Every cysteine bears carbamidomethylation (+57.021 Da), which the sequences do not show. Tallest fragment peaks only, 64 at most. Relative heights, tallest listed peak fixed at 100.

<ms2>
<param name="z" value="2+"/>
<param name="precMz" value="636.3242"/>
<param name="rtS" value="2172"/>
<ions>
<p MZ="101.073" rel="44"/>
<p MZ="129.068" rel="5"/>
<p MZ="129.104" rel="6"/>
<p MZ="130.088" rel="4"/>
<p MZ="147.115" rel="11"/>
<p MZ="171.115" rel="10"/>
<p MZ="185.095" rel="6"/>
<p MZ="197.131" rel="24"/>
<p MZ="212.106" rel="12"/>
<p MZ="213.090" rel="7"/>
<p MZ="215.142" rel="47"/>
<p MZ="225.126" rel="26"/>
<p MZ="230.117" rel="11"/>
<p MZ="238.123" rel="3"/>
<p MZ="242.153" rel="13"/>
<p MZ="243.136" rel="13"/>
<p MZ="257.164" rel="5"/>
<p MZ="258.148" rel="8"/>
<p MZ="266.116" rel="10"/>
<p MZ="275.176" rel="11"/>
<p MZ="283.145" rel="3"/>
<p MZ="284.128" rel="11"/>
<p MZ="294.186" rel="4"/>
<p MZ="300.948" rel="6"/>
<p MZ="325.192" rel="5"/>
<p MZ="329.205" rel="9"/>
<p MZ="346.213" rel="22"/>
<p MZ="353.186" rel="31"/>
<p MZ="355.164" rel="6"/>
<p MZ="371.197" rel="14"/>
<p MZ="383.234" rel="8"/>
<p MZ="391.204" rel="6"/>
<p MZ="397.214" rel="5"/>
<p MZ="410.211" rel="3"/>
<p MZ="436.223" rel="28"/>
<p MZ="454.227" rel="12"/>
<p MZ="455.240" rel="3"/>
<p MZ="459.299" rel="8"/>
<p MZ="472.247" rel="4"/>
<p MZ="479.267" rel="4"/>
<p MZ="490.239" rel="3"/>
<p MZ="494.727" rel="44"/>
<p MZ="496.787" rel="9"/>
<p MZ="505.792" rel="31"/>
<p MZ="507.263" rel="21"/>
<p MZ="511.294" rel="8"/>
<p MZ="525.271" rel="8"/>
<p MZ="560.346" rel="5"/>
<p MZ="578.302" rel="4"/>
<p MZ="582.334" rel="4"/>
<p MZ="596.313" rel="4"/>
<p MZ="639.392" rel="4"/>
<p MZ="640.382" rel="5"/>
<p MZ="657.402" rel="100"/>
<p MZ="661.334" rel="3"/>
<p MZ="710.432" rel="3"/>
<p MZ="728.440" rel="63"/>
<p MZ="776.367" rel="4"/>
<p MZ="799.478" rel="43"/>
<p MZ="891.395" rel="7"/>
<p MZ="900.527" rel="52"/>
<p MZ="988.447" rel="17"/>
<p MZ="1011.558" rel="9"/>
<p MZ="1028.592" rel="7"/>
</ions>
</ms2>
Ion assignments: b2+ 171.12, y9++ 494.73, y6+ 661.33, y7+ 776.37, y8+ 891.40, y9+ 988.45
Top candidate: VAIPN(deam)DVSNEGR - more likely than not
Neutral mass: 1270.634 Da

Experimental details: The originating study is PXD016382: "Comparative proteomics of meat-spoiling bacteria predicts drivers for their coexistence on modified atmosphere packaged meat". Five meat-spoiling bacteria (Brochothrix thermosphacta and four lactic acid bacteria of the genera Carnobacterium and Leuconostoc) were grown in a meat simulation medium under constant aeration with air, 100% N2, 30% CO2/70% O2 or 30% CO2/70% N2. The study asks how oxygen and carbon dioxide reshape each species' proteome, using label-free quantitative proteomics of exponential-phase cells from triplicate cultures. The sample: material: bacterial cells; medium: meat simulation medium; time: exponential growth phase. The protease used was trypsin. Mass spectrometer Q Exactive HF-X, fragmentation HCD.